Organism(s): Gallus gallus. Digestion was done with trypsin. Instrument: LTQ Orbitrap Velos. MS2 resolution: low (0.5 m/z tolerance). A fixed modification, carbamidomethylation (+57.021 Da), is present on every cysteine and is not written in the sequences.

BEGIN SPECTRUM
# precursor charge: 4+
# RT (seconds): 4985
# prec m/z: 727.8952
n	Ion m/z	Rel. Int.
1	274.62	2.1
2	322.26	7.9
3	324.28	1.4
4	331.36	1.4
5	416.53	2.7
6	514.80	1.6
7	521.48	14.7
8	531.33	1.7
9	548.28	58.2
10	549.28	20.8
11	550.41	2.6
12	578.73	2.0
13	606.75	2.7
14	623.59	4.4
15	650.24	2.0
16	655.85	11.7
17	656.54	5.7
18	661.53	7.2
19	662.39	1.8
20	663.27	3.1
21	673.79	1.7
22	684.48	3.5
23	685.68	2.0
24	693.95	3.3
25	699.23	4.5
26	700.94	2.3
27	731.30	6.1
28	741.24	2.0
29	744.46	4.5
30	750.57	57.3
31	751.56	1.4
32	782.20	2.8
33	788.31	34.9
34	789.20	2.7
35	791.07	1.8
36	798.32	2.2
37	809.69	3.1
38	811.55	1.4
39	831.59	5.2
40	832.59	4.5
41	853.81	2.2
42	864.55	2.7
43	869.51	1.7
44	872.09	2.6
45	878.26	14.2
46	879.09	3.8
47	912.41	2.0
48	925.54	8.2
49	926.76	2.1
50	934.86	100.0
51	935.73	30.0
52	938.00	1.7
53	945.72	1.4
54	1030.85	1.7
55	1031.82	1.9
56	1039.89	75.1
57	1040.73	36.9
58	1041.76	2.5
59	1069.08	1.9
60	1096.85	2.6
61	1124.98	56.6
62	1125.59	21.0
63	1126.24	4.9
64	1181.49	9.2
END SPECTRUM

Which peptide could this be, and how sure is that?
KVEQLIAGDGSLNHEYLPILGLPEFR
Assignment confidence: secure
Competing matches: n/a

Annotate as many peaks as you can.
y2 322.26
y7 2+ 416.53
y9 2+ 521.48
y4 548.28
y4 isotope 549.28
b18 3+ 655.85
y5 661.53
y5 isotope 662.39
b21 3+ 750.57
y7 831.59
b16 2+ 878.26
b17-H2O 2+ 925.54
b17 2+ 934.86
b19 2+ 1039.89
b21 2+ 1124.98
b22 2+ 1181.49

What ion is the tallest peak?
That's b17 2+ at m/z 934.86, in other words the first 17 residues (KVEQLIAGDGSLNHEYL), charge 2+.